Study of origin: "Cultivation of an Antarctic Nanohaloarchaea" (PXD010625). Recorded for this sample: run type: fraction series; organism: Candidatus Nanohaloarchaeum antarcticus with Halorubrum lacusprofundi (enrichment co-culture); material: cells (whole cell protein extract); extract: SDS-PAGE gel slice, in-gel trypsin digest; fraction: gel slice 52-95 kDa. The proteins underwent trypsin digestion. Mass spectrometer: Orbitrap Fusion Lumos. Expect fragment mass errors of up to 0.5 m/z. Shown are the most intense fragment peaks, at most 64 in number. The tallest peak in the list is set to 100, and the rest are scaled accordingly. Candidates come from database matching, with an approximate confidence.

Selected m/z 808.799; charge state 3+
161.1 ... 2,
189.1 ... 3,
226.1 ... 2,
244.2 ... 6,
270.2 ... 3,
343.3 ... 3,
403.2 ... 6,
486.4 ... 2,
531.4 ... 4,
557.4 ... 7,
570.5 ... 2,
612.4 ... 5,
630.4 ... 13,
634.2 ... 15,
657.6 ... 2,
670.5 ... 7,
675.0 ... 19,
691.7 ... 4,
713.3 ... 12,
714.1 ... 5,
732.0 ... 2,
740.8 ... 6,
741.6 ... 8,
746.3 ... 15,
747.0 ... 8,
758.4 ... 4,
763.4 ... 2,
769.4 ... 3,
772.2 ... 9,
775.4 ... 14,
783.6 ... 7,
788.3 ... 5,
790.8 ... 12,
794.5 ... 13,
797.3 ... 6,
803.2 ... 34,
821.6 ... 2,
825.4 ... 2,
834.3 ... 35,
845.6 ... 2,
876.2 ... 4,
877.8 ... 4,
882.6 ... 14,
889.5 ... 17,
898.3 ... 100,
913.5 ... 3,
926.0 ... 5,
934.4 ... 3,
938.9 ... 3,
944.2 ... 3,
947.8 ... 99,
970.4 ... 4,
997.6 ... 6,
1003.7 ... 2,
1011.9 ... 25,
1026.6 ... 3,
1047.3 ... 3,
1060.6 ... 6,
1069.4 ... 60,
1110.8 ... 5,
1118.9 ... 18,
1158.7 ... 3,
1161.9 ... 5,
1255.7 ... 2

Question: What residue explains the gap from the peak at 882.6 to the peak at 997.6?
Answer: The gap comes to 115.0. The residue that fits is aspartate (D), residue mass 115.0.

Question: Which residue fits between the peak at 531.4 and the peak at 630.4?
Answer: The two peaks differ by 99.0; this matches valine (V), residue mass 99.1.

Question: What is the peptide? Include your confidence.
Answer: TSVDKVQSVVDRLDVLIALTPR
Certainty: 99%

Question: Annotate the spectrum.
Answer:
b2	189.1
b3-H2O	270.2
b4	403.2
y4	486.4
b5	531.4
y5	557.4
b6-H2O	612.4
b6	630.4
y11++	634.2
y6	670.5
y18+++	675.0
y12++	691.7
y19+++	713.3
y20+++	746.3
b7	758.4
b14++	772.2
y21+++	775.4
y7	783.6
y14++	790.8
precursor-H2O+++	803.2
b15++	821.6
y15++	834.3
b8	845.6
y8	882.6
y16-H2O++ or y16-NH3++	889.5
y16++	898.3
y17++	947.8
y9	997.6
y18++	1011.9
y19++	1069.4
y10	1110.8
y20++	1118.9
b11	1158.7